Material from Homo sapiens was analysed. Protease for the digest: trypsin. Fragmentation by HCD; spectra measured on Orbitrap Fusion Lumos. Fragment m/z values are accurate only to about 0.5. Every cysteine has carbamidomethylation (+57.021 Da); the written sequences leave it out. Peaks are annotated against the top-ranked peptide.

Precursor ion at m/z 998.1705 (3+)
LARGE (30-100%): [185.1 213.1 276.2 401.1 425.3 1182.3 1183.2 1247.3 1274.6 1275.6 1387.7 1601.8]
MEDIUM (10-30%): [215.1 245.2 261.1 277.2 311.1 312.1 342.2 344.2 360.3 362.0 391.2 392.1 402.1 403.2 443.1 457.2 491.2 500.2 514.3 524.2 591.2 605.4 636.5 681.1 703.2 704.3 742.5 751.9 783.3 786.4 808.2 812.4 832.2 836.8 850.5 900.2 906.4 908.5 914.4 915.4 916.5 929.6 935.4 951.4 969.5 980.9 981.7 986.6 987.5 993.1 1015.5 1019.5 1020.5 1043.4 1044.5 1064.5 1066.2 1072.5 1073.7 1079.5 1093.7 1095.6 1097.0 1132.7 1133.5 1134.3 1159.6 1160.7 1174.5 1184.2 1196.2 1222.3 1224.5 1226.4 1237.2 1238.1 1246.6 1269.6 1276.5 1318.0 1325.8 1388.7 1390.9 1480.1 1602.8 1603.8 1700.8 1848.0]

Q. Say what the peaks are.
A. [(391.2, "y3 +LMK"), (605.4, "y5 +LT"), (742.5, "y6 +H"), (1015.5, "y9 +DSA"), (1072.5, "y10 +G"), (1159.6, "y11 +S"), (1274.6, "y12 +D"), (1387.7, "y13 +L"), (1601.8, "y15 +DV"), (1700.8, "y16 +V"), (1848.0, "y17 +M[+15.9949]"), (1226.4, "y22^2"), (1275.6, "y23^2 +V"), (1390.9, "y25^2 +ET"), (213.1, "b2 +VL"), (342.2, "b3 +E"), (261.1, "y2-NH3"), (425.3, "b4-H2O"), (786.4, "b7-H2O"), (908.5, "b16-H2O^2"), (185.1, "a2"), (514.3, "a5"), (1160.7, "y11 13C"), (1388.7, "y13 13C"), (1602.8, "y15 13C")]

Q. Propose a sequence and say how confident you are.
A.
#1 VLETVFDEVIM[+15.9949]VDVLDSGDSAHLTLMK (confidence 99%)

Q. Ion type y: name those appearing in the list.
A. y3, y5, y6, y9, y10, y11, y12, y13, y15, y16, y17, y22, y23 and y25.

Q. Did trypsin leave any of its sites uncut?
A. No missed sites.

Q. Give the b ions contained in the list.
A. b2 and b3.